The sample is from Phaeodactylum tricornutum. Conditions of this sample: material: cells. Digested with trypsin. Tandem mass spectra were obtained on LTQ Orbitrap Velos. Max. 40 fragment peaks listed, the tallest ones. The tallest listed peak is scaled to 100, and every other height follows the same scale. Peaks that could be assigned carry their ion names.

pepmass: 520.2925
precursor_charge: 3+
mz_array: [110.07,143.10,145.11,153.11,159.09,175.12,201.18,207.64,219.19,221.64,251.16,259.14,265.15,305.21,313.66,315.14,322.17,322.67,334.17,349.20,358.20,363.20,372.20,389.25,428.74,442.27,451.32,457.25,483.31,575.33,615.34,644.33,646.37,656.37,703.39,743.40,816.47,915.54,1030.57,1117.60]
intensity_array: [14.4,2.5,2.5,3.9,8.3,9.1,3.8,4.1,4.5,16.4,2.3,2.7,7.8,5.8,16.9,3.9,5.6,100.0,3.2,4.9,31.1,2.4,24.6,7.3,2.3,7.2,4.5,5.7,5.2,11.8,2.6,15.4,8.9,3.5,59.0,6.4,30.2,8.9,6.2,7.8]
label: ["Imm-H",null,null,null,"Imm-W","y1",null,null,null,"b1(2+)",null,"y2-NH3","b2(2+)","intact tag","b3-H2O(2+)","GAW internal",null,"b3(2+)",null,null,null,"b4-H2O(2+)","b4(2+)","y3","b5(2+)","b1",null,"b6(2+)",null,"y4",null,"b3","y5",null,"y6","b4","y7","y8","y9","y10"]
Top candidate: [+304.2054]-HSDVLGAWLTR
Probability: 0.99
Not ruled out: none
Formula: C63[13C]7H111N20[15N]O19; Theoretical neutral mass: 1557.8570 Da; Cleavages seen: 9 of 10; Source protein: Dynein heavy chain, cytoplasmic (DHC1, B7GDZ2); Protein positions: 2318-2328; Order not fixed by the main ion series: L9-T10